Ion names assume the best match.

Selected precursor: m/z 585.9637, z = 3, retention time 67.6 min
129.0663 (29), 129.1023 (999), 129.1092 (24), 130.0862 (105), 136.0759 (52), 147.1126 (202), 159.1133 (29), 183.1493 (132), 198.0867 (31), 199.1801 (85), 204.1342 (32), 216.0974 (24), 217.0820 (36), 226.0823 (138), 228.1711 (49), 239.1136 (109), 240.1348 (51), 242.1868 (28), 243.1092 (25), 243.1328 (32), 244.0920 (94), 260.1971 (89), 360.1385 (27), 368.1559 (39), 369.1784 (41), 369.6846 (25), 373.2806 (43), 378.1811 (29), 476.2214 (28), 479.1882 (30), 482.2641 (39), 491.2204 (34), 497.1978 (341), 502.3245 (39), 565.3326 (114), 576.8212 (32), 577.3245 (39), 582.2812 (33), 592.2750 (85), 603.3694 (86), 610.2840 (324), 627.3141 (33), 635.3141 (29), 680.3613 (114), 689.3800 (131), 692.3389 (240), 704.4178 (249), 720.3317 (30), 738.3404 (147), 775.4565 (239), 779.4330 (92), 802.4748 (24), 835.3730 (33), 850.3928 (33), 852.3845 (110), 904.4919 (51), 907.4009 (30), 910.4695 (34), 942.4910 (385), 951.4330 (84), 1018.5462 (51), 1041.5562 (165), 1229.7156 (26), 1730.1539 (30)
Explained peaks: y1-H2O (129.1023), y1-NH3 (130.0862), y1 (147.1126), b2 (239.1136), y2-H2O (242.1868), y2 (260.1971), int(TEE) (360.1385), b3 (368.1559), y3 (373.2806), b4-H2O (479.1882), b8++ (491.2204), b4 (497.1978), y4 (502.3245), b5-H2O (592.2750), y5 (603.3694), b5 (610.2840), y6 (704.4178), b6-H2O (720.3317), b6 (738.3404), y7 (775.4565), b7 (852.3845), y8 (904.4919), y9 (1018.5462)
Proposed peptides: {"HTEEIQNEATTELLK": "99%"}
Elemental formula: C74H122N20O29
Monoisotopic mass: 1754.8687 Da
Bond coverage: 13 of 14
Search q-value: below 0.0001
Protein: Gamma-interferon-inducible lysosomal thiol reductase (NEMVEDRAFT_v1g246231, A7SMR3)
Protein positions: 181-195
Taxon: Nematostella vectensis
Neutral mass: 1754.869 Da

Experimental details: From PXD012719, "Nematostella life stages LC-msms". The sample material stems from Nematostella vectensis. Peptides were produced with trypsin as the protease. Mass spectrometer Q Exactive, fragmentation HCD.